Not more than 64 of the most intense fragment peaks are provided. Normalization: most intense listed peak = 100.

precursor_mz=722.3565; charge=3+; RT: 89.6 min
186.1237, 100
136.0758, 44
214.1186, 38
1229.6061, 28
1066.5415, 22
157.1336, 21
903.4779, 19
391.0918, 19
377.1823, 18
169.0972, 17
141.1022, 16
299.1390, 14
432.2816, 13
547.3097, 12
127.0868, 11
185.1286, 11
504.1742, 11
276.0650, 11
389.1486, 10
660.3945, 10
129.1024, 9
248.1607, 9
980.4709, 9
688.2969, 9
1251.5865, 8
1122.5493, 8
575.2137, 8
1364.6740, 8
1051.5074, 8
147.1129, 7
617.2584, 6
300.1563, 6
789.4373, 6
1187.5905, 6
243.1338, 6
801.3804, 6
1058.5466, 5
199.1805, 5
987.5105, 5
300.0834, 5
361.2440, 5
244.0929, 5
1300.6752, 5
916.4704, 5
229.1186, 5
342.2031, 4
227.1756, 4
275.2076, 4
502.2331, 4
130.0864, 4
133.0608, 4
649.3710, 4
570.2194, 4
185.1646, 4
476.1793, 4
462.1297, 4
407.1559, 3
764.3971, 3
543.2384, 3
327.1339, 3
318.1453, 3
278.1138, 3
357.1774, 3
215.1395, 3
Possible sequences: {"LADC(+57.02)DLIIEAASEDM(+15.99)NIKK": 0.99}
Mods: carbamidomethylation on C4 and oxidation on M15; Mass error: +3.9 ppm; Matched intensity: 24%; Neutral mass: 2164.048 Da
Peak assignments: a_2 at 157.13 | b_2 at 185.13 | y_1-H2O at 129.10 | y_8 at 980.47 | b_6 at 688.30 | y_11 at 1251.59 | y_10 at 1122.55 | b_5 at 575.21 | y_12 at 1364.67 | y_9 at 1051.51 | y_1 at 147.11 | b_3 at 300.16 | y_11-CH4SO at 1187.59 | b_7 at 801.38 | y_10-CH4SO at 1058.55 | y_9-CH4SO at 987.51 | y_12-CH4SO at 1300.68 | y_8-CH4SO at 916.47 | y_2 at 275.21 | y_1-NH3 at 130.09 | y_5 at 649.37 | y_6 at 764.40

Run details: Proteins were proteolysed with trypsin. Acquisition: HCD on Q Exactive.